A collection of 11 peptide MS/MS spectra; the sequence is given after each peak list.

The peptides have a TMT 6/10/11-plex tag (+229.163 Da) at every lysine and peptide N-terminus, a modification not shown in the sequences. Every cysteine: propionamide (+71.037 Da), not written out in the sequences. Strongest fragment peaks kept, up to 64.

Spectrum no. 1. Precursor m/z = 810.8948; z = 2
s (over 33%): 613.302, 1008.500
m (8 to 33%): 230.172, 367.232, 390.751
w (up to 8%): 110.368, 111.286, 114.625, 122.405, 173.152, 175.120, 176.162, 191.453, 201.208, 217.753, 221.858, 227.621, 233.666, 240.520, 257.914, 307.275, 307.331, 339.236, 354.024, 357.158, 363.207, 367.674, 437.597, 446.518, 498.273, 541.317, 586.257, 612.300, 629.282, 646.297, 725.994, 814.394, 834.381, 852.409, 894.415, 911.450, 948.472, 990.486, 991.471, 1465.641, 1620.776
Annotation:
175.120: y1
646.297: y5
814.394: y7
911.450: y8
1008.500: y9
367.232: b1
498.273: b2
613.302: b3
894.415: y8-NH3
990.486: y9-H2O
991.471: y9-NH3
339.236: a1
363.207: internal PPPA
230.172: intact tag
Suggested sequence: HMDPPPAPMQDR
Estimated confidence: 0.99
Mods: only the fixed ones
Backbone bonds with an ion: 7 of 11
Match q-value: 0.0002
Species: Mus musculus

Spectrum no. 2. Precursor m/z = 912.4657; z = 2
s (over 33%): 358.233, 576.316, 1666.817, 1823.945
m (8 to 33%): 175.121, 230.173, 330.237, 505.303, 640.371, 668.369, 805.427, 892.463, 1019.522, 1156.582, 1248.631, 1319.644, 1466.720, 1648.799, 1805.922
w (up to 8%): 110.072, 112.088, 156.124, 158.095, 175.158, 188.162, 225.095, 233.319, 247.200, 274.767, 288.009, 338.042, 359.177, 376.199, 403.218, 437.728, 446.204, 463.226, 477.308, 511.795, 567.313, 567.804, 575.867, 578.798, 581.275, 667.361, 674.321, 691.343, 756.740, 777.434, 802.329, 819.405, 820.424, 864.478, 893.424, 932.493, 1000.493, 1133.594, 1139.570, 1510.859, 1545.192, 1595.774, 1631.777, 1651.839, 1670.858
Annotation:
175.121: y1
376.199: y4
463.226: y5
576.316: y6
691.343: y7
819.405: y8
932.493: y9
1019.522: y10
1156.582: y11
578.798: y11++
1319.644: y12
1466.720: y13
358.233: b1
505.303: b2
668.369: b3
805.427: b4
892.463: b5
1133.594: b7
567.313: b7++
1248.631: b8
158.095: y1-NH3
359.177: y4-NH3
446.204: y5-NH3
674.321: y7-NH3
1139.570: y11-NH3
330.237: a1
477.308: a2
640.371: a3
777.434: a4
1823.945: precursor
110.072: imm(H)
112.088: imm(R-NH3)
230.173: intact tag
Suggested sequence: QFYHSIQDLSGGSR
Estimated confidence: 0.99
Mods: only the fixed ones
Backbone bonds with an ion: 11 of 13
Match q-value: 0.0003
Species: Mus musculus

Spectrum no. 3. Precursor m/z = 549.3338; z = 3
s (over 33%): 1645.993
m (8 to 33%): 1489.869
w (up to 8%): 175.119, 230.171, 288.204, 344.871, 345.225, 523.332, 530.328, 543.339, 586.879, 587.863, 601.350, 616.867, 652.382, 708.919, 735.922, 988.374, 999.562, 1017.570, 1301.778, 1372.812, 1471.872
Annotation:
175.119: y1
345.225: y3
523.332: y7++
587.863: y8++
652.382: y9++
601.350: b3
530.328: b5++
586.879: b6++
1301.778: b7
1372.812: b8
1471.872: b9
543.339: precursor-H2O+++
1645.993: precursor
230.171: intact tag
Suggested sequence: LEETKLEAVR
Estimated confidence: 0.99
Mods: only the fixed ones
Backbone bonds with an ion: 8 of 9
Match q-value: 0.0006
Species: Mus musculus

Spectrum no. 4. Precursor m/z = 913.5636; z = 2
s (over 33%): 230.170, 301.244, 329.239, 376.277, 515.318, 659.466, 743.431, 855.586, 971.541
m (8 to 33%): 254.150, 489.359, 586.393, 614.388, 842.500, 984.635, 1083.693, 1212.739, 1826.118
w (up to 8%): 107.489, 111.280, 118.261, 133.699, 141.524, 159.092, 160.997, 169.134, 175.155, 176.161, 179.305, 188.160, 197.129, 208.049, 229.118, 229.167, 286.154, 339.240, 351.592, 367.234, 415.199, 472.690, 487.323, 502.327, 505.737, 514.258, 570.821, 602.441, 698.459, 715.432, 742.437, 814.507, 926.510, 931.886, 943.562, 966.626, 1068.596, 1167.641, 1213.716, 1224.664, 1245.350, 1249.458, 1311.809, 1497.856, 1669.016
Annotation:
376.277: y1
489.359: y2
602.441: y3
659.466: y4
855.586: y6
984.635: y7
1083.693: y8
1212.739: y9
1311.809: y10
329.239: b1
515.318: b2
614.388: b3
743.431: b4
842.500: b5
971.541: b6
1068.596: b7
966.626: y7-H2O
301.244: a1
487.323: a2
586.393: a3
715.432: a4
814.507: a5
1826.118: precursor
169.134: internal PV-CO
197.129: internal PV
229.118: internal VE
254.150: internal PVG
286.154: internal WV
367.234: internal PVGL
415.199: internal WVE
159.092: imm(W)
230.170: intact tag
Suggested sequence: VWVEVEPVGLLK
Estimated confidence: 0.99
Mods: only the fixed ones
Backbone bonds with an ion: 11 of 11
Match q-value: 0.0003
Species: Mus musculus

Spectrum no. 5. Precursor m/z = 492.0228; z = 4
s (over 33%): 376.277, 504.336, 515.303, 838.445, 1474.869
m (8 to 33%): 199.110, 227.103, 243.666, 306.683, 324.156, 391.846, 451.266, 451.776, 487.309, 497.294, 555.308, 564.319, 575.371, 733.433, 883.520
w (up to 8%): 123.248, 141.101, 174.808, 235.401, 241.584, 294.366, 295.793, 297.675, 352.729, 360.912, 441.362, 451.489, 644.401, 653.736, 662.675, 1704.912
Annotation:
376.277: y1
504.336: y2
575.371: y3
733.433: y5
451.266: y7++
564.319: y9++
515.303: b3
838.445: b6
883.520: y7-H2O
555.308: y9-H2O++
497.294: b3-H2O
487.309: a3
199.110: internal PE-CO
227.103: internal PE
324.156: internal PPE
Suggested sequence: TPSPPEPEPAGTAQK
Estimated confidence: 0.99
Mods: only the fixed ones
Backbone bonds with an ion: 7 of 14
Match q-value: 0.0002
Species: Mus musculus

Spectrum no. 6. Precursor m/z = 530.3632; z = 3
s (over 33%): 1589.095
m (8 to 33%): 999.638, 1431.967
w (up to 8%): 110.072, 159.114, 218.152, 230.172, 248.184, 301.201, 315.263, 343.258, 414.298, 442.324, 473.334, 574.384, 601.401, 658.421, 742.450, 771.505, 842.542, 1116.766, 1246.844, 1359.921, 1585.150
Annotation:
473.334: y2
574.384: y6++
1246.844: y7
343.258: b1
442.324: b2
1116.766: b6
315.263: a1
1589.095: precursor
230.172: intact tag
Suggested sequence: IVAVFKPK
Estimated confidence: 0.90
Mods: only the fixed ones
Backbone bonds with an ion: 3 of 7
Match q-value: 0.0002
Species: Mus musculus

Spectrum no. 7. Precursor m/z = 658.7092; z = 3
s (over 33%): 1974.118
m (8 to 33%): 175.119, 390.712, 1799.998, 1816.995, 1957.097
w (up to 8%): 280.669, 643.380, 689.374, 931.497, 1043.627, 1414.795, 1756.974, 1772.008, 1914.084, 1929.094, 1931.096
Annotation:
175.119: y1
280.669: y4++
689.374: y5
931.497: y7
1043.627: b5
643.380: b7++
1414.795: b8
1799.998: b11
1772.008: a11
1974.118: precursor
Suggested sequence: KAQQELEEQTRR
Estimated confidence: 0.90
Mods: only the fixed ones
Backbone bonds with an ion: 4 of 11
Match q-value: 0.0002
Species: Mus musculus

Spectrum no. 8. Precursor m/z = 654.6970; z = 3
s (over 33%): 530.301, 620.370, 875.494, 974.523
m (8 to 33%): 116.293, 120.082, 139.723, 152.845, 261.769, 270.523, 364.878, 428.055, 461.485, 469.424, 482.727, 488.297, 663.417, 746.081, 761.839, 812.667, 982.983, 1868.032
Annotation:
663.417: y3
875.494: y5
620.370: b4
974.523: b7
Suggested sequence: GYLGPEQLPDCLK
Estimated confidence: 0.90
Mods: only the fixed ones
Backbone bonds with an ion: 4 of 12
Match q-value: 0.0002
Species: Mus musculus

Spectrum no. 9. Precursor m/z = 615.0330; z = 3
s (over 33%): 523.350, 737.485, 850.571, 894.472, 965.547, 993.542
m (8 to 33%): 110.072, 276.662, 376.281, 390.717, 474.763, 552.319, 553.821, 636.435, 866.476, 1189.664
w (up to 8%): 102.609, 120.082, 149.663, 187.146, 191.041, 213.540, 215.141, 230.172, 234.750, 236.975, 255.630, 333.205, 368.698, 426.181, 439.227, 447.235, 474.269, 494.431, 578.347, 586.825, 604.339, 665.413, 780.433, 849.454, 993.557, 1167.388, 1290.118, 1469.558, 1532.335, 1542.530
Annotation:
376.281: y1
523.350: y2
636.435: y3
737.485: y4
850.571: y5
552.319: b3
276.662: b3++
333.205: b4++
780.433: b5
390.717: b5++
894.472: b6
993.542: b7
553.821: b8++
604.339: b9++
439.227: b6-NH3++
1189.664: b9-H2O
866.476: a6
965.547: a7
187.146: internal IT-CO
215.141: internal IT
110.072: imm(H)
120.082: imm(F)
230.172: intact tag
Suggested sequence: ANHLDNVITIFK
Estimated confidence: 0.99
Mods: only the fixed ones
Backbone bonds with an ion: 9 of 11
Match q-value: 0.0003
Species: Mus musculus

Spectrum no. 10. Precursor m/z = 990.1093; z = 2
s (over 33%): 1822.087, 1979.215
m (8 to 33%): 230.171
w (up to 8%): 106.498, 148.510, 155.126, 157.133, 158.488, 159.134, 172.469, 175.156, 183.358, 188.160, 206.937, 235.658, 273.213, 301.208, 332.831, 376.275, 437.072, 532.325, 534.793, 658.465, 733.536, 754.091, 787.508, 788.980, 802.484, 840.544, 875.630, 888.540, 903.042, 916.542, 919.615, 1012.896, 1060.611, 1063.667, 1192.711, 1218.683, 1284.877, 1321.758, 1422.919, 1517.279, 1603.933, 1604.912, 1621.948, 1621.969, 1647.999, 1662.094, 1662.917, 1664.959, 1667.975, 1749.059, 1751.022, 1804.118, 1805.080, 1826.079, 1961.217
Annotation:
376.275: y1
733.536: y2
919.615: y3
1063.667: y5
1192.711: y6
1321.758: y7
301.208: b1
658.465: b2
787.508: b3
916.542: b4
1060.611: b6
1603.933: b8
802.484: b8++
273.213: a1
1979.215: precursor
230.171: intact tag
Suggested sequence: AKEEGSWKK
Estimated confidence: 0.90
Mods: only the fixed ones
Backbone bonds with an ion: 7 of 8
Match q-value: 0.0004
Species: Mus musculus

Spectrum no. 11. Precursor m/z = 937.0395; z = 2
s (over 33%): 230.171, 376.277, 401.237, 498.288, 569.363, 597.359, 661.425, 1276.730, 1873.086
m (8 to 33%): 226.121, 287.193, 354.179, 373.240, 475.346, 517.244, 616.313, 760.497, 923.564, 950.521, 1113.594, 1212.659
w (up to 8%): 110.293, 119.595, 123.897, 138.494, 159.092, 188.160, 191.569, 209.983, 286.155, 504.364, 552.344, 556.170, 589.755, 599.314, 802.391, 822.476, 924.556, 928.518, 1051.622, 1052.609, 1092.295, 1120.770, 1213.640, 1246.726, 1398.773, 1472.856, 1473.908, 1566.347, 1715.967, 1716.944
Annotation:
376.277: y1
475.346: y2
661.425: y3
760.497: y4
923.564: y5
1051.622: y6
1276.730: y8
1472.856: y10
287.193: b1
401.237: b2
498.288: b3
597.359: b4
822.476: b6
950.521: b7
1113.594: b8
1212.659: b9
373.240: a2
569.363: a4
1873.086: precursor
226.121: internal PQ
286.155: internal VW
354.179: internal PQQ
517.244: internal PQQY
616.313: internal PQQYV
802.391: internal PQQYVW
159.092: imm(W)
230.171: intact tag
Suggested sequence: GNPVPQQYVWVK
Estimated confidence: 0.99
Mods: only the fixed ones
Backbone bonds with an ion: 10 of 11
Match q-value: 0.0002
Species: Mus musculus

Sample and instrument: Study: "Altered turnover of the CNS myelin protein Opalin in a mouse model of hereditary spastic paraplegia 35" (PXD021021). In terms of species, the sample is from Mus musculus. Protease: trypsin. Instrument used: LTQ Orbitrap Velos. Fragment m/z values are singly charged equivalents where a charge could be assigned, and as recorded otherwise.